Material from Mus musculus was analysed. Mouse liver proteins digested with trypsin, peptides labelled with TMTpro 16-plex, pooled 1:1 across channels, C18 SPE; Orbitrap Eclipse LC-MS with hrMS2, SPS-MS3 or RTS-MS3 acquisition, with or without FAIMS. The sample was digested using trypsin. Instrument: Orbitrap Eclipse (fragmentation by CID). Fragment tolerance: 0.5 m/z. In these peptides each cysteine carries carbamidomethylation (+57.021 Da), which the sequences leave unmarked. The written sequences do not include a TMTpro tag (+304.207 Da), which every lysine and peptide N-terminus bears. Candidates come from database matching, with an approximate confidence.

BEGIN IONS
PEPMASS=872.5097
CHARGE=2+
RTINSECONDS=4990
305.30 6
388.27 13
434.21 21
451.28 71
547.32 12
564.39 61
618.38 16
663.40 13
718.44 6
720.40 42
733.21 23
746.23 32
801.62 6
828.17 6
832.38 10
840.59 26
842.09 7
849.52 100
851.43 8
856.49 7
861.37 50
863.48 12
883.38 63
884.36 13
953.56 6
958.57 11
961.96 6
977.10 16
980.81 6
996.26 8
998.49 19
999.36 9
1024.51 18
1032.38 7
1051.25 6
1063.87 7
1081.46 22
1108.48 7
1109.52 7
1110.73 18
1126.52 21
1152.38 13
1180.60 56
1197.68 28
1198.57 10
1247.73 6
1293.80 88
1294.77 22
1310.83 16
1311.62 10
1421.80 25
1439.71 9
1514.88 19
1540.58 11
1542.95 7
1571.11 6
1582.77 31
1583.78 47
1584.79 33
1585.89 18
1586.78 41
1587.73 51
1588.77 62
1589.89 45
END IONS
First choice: T(+27.99)IAQDYGVLK (prob. 90%)
Modified residues: formylation on T1; Molecular formula: C67[13C]14H132N14[15N]4O23; Monoisotopic mass: 1743.0064 Da; Precursor mass error: -0.9 ppm; Backbone bonds with an ion: 9 of 9; Protein: Peroxiredoxin-1 (Prdx1, P35700); Position in protein: 111-120; Measured neutral mass: 1743.005 Da
Labelled peaks:
  434.21 b1
  451.28 y1
  547.32 b2 or y2-NH3
  564.39 y2
  618.38 b3
  663.40 y3
  718.44 a4
  720.40 y4
  746.23 b4
  861.37 b5
  863.48 p-H2O²⁺
  883.38 y5
  884.36 y5 isotope
  998.49 y6
  999.36 y6 isotope
  1024.51 b6
  1081.46 b7
  1108.48 y7-H2O
  1109.52 y7-NH3
  1126.52 y7
  1180.60 b8
  1197.68 y8
  1198.57 y8 isotope
  1310.83 y9